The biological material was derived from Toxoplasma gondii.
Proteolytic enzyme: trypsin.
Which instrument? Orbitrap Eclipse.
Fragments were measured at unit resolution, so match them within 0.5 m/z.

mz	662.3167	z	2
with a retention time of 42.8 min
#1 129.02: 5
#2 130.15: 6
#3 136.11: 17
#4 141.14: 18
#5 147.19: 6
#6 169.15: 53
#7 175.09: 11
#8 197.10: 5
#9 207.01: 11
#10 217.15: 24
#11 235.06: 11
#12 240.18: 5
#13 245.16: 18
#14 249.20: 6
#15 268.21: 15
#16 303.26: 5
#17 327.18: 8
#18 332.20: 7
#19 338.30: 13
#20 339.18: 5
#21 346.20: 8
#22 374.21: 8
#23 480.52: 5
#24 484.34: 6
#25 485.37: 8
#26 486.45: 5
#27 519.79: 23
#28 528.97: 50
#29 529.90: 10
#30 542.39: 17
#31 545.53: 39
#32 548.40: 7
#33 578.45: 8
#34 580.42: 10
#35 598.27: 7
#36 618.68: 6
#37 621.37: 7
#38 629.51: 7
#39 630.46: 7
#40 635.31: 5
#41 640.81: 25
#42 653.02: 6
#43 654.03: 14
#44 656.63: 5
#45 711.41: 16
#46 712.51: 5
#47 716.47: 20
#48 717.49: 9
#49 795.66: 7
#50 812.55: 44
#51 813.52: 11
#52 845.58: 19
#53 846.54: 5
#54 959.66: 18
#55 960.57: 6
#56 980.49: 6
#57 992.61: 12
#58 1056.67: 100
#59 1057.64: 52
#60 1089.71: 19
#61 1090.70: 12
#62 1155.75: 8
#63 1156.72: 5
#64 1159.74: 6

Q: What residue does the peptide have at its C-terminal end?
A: That is lysine (K).

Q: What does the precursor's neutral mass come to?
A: Mass (neutral) 1322.619 Da, computed as (m/z − 1.00728) × 2.

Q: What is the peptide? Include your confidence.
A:
- M(ox)SPFESSPLNAK	confident

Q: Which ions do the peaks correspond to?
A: y1 at 147.19, y5 at 542.39, y6 at 629.51, y7 at 716.47, y8 at 845.58, y9 at 992.61, y10 at 1089.71, y10++ at 545.53, b2 at 235.06, b3 at 332.20, y1-NH3 at 130.15, b2-H2O at 217.15, y7 13C at 717.49, y8 13C at 846.54, y10 13C at 1090.70

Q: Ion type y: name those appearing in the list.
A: y1, y5, y6, y7, y8, y9 and y10.

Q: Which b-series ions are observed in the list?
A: b2 and b3.

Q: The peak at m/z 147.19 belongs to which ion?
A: m/z 147.19 corresponds to y1, i.e. the last residue (K), charge 1+.